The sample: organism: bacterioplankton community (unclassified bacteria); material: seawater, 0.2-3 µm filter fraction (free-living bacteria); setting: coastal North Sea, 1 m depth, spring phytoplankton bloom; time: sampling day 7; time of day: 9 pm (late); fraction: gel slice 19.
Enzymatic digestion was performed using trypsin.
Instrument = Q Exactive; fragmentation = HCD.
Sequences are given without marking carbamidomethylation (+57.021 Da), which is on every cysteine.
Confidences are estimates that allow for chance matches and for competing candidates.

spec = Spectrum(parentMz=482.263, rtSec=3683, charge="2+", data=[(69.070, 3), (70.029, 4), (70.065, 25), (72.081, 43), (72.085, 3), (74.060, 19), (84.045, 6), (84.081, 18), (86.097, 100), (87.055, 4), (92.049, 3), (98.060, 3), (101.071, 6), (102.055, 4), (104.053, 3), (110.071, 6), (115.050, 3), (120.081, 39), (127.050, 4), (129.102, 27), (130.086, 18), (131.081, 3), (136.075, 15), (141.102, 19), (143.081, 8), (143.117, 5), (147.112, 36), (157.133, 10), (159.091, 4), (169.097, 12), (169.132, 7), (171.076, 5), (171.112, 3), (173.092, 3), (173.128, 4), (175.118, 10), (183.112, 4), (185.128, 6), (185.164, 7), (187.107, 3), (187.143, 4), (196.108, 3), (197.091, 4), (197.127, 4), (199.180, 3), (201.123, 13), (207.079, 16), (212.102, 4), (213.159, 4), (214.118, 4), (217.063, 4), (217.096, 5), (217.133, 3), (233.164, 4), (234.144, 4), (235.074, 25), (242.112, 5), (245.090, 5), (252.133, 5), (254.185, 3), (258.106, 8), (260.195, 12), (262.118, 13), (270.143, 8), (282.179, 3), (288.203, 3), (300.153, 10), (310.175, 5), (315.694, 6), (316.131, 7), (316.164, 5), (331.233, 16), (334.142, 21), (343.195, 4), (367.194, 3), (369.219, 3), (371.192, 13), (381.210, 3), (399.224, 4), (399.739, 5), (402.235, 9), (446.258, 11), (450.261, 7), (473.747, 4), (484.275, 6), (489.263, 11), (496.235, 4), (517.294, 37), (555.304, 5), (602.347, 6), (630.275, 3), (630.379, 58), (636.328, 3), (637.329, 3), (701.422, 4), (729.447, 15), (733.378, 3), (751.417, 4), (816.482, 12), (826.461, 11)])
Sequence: M(+15.99)SVLADALK [99%]
PTMs: oxidation on M1
Elemental formula: C41H74N10O14S
Monoisotopic mass: 962.5107 Da
Cleavages seen: 8 of 8
Precursor neutral mass: 962.511 Da
Peak identities: y1 (147.112), y2 (260.195), y3 (331.233), y4 (446.258), y5 (517.294), y6 (630.379), y6²⁺ (315.694), y7 (729.447), y8 (816.482), b2 (235.074), b3 (334.142), y1-H2O (129.102), y1-NH3 (130.086), y8-H2O²⁺ (399.739), b2-CH4SO (171.076), b2-H2O (217.063), b3-CH4SO (270.143), b3-H2O (316.131), a2 (207.079), precursor-CH4SO²⁺ (450.261), precursor-NH3²⁺ (473.747), int(LA-CO) (157.133), int(SV-H2O) (169.097), int(LA) (185.128), int(VL-CO) (185.164), int(SV) (187.107), int(VL) (213.159), int(ADA) (258.106), int(LAD) (300.153), int(LADA) (371.192), int(VLAD) (399.224), imm(V) (72.081), imm(K-NH3) (84.081), imm(L/I) (86.097), imm(M) (104.053)